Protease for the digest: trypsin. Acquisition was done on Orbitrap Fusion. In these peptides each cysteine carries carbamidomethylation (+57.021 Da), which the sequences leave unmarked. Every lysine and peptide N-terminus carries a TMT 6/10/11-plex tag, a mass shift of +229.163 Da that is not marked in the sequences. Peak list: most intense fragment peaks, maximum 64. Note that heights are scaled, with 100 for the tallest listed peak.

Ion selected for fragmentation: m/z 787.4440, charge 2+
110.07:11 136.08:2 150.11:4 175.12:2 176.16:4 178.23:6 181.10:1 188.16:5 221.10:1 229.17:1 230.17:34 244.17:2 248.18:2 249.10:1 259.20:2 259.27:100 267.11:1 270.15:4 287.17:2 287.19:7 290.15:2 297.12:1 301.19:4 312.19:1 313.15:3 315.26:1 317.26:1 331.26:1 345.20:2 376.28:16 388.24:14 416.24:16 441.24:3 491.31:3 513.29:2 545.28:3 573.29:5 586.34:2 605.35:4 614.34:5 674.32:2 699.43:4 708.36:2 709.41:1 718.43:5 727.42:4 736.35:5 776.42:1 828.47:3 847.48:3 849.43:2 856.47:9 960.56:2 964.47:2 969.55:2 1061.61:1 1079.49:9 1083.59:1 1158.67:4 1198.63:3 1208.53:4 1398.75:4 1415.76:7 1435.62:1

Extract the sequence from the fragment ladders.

A neutral mass of 1572.873 Da follows from the precursor at m/z 787.4440 with charge 2+.

From a start of water plus a proton (19.018), the y ions read from the C-terminal end:
y1 376.28: +357.26 = K(+229.16)
y2 491.31: +115.03 = D
y3 605.35: +114.04 = N
y4 718.43: +113.08 = L/I
y5 847.48: +129.05 = E
y6 960.56: +113.08 = L/I
y7 1061.61: +101.05 = T
y8 1158.67: +97.06 = P
Subtract the last y ion from the whole peptide (MH+): 415.21 = a gap that may be A + D, or E + G, after taking off the terminal +229.16 (this step gives no order)

b ladder from the N-terminus, baseline proton = 1.007:
b1 287.19: +286.18 = G with the terminal +229.16
b2 416.24: +129.05 = E
b3 513.29: +97.05 = P
b4 614.34: +101.05 = T
b5 727.42: +113.08 = L/I
b6 856.47: +129.05 = E
b7 969.55: +113.08 = L/I
b8 1083.59: +114.04 = N
b9 1198.63: +115.04 = D
Subtracting water and the last b ion from MH+: 357.24 = K(+229.16)

GEPTLELNDK is the matched peptide, and its calculated mass is 1572.876 Da. These steps cannot tell L from I.

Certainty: firm, 99%
Peak annotations:
376.28: y1
491.31: y2
605.35: y3
718.43: y4
847.48: y5
960.56: y6
1061.61: y7
1158.67: y8
287.19: b1
416.24: b2
513.29: b3
614.34: b4
727.42: b5
856.47: b6
969.55: b7
1083.59: b8
1198.63: b9
709.41: b5-H2O
259.20: a1
388.24: a2
586.34: a4
699.43: a5
828.47: a6
312.19: int(PTL)
441.24: int(EPTL)
230.17: whole tag